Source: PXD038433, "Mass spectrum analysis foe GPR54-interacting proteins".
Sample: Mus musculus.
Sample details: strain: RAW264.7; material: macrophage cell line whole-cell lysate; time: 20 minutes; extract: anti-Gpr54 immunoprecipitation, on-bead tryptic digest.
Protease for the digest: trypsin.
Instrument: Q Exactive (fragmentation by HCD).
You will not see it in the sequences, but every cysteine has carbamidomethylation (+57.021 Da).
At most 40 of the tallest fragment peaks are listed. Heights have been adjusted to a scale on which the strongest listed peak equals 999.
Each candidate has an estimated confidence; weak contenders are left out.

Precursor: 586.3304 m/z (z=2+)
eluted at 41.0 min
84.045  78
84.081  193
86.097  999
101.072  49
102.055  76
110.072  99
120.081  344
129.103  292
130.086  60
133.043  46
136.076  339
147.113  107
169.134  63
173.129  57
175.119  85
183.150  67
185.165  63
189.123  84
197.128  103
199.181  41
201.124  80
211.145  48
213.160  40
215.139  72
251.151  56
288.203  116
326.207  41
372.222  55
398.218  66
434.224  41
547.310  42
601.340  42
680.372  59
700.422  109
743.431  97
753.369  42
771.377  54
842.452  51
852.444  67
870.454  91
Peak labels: y2 +VA = 189.123, b8 = 771.377, b9 +V = 870.454, b8-H2O = 753.369, b9-H2O = 852.444, a9 = 842.452, imm. K-NH3 = 84.081, imm. L/I = 86.097, imm. C(cam) = 133.043
First choice: (+27.99)-IKGVGGACVLVA
Chance of being right: 30%
Other candidates: anything else, 70%